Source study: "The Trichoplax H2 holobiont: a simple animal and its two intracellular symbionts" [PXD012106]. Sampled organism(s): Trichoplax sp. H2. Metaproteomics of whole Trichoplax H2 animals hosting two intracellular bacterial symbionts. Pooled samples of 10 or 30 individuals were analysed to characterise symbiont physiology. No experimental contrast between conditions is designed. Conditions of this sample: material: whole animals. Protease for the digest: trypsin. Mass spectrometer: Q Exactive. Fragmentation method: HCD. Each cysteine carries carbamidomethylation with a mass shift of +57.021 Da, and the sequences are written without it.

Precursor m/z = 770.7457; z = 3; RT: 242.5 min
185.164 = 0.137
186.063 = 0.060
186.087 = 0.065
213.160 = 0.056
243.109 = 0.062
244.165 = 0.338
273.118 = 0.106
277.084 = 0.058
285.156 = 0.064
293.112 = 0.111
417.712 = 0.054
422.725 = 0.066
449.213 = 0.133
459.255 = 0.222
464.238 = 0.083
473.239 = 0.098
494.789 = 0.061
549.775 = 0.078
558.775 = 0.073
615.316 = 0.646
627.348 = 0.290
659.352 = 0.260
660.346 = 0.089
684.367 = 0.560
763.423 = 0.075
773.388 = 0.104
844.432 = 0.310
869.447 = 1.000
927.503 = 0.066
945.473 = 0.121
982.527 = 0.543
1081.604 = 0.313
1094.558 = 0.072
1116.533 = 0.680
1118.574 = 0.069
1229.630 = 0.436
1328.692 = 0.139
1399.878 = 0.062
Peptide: (pyro)-QLHSPINATGNIVIGQGPAGSAPK
Confidence: almost certain
Next best: n/a
PTMs: cyclisation to pyroglutamate on the N-terminus
Error: +1.1 ppm
Share of listed intensity explained: 90%
Bonds covered: 13 of 23
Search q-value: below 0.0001
Source protein: D-3-phosphoglycerate dehydrogenase (TRIADDRAFT_37449, B3RTC6)
Residues: 447-470
Observed mass: 2309.215 Da
Residues whose order the peaks leave open: Q1-S4, P5-I6, G10-N11, G15-Q16, P18-A19, G20-A22, P23-K24
Ions assigned:
185.164,internal-IV-CO
186.087,internal-NA
213.160,internal-IV
243.109,internal-GQG
244.165,y2
273.118,internal-TGN
285.156,internal-GNI
422.725,b8²⁺
449.213,b4
459.255,y5
464.238,b9-H2O²⁺
473.239,b9²⁺
549.775,b11-H2O²⁺
558.775,b11²⁺
615.316,b12²⁺
627.348,y7
659.352,b6
684.367,y8
773.388,b7
844.432,b8
869.447,y10
945.473,b9
982.527,y11
1081.604,y12
1116.533,b11
1229.630,b12
1328.692,b13